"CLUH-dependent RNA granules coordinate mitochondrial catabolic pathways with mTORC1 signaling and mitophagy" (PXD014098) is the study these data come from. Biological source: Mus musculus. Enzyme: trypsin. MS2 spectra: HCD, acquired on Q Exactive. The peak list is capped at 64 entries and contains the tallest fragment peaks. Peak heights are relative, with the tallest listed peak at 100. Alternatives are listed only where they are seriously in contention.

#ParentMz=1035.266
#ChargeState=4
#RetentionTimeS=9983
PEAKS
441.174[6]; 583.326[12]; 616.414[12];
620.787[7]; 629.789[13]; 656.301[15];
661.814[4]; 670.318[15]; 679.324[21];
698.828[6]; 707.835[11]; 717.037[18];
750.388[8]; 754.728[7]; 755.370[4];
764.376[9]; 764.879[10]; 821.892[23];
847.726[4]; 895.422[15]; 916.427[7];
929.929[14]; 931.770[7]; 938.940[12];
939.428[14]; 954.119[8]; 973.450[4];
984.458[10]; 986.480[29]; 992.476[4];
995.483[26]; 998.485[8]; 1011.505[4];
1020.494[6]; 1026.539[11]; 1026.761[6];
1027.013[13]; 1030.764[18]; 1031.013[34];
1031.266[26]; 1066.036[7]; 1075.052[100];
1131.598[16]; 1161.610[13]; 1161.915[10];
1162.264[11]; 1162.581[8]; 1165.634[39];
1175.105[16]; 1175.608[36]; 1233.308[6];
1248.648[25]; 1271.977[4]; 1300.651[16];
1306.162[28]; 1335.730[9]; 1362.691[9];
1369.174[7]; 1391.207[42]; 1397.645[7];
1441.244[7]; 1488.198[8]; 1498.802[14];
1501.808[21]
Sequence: THSDSKPYGPTSVGLDFSLPGMEHVYGIPEHADSLRLK, confident, 99%
Modified residues: none
Molecular formula: C184H281N49O58S
Share of listed intensity explained: 81%
Cleavages seen: 19 of 37
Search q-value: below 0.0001
Ions assigned:
* 441.174 = b4
* 583.326 = y10^2
* 616.414 = y5
* 620.787 = b12-H2O^2
* 629.789 = b12^2
* 656.301 = b6
* 670.318 = b13-H2O^2
* 679.324 = b13^2
* 698.828 = b14-H2O^2
* 707.835 = b14^2
* 717.037 = y19^3
* 754.728 = y20^3
* 755.370 = b15-H2O^2
* 764.376 = b15^2
* 764.879 = b15^2 13C
* 821.892 = b16^2
* 847.726 = b24^3
* 895.422 = b17^2
* 916.427 = b8
* 929.929 = b18-H2O^2
* 938.940 = b18^2
* 954.119 = b27^3
* 973.450 = b9
* 986.480 = b19-H2O^2
* 995.483 = b19^2
* 1030.764 = precursor-H2O^4
* 1031.013 = precursor-NH3^4
* 1031.266 = precursor-NH3^4 13C
* 1066.036 = y19-H2O^2
* 1075.052 = y19^2
* 1131.598 = y20^2
* 1165.634 = y10
* 1175.105 = y21^2
* 1175.608 = y21^2 13C
* 1233.308 = y34^3
* 1248.648 = y22^2
* 1300.651 = y36^3
* 1306.162 = y23^2
* 1335.730 = y12
* 1362.691 = y24^2
* 1391.207 = y25^2
* 1397.645 = b14-NH3
* 1498.802 = y13